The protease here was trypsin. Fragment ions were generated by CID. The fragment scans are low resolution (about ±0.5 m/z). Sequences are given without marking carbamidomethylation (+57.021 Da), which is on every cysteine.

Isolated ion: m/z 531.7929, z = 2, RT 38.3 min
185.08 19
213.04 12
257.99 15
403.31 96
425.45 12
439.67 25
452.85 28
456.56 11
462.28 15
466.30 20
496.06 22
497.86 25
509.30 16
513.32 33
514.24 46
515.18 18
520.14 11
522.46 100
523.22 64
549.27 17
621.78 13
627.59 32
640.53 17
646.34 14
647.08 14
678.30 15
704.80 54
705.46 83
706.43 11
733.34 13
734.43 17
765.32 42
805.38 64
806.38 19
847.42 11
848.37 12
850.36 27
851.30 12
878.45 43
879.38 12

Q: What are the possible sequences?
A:
  IALSESSLSR (high)

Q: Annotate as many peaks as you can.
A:
462.28: y_4
549.27: y_5 +S
678.30: y_6 +E
765.32: y_7 +S
878.45: y_8 +L
439.67: y_8²⁺
185.08: b_2 +IA
514.24: b_5 +LSE
522.46: precursor-H2O²⁺
515.18: b_5 iso1
879.38: y_8 iso1

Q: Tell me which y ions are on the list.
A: y4, y5, y6, y7 and y8.

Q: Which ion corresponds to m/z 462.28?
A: For m/z 462.28, the assignment is y_4: the last 4 residues (SLSR), charge 1+.

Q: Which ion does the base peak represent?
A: Ion: precursor-H2O²⁺. m/z: 522.46. Corresponds to the whole peptide after loss of water.